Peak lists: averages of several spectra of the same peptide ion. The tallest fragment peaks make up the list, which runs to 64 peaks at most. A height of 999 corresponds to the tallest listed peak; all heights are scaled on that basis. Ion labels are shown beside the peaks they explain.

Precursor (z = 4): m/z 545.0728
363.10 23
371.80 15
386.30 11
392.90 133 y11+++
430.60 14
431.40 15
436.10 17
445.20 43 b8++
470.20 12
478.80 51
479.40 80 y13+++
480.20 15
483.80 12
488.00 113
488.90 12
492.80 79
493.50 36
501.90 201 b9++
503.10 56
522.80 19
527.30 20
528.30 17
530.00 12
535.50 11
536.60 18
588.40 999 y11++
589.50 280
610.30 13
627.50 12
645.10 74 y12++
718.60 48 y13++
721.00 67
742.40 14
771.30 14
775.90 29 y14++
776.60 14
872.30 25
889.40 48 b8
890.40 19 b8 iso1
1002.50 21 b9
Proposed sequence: QKVTGLDFIPGLHPILTLSK 0.90
Molecular formula: C102H169N25O27
Theoretical neutral mass: 2176.2620 Da
Cleavages seen: 4 of 19
Order not fixed by the main ion series: Q1-L6, P10-K20

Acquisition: Organism: Homo sapiens. Peptides were fragmented with CID. Expect fragment mass errors of up to 0.5 m/z.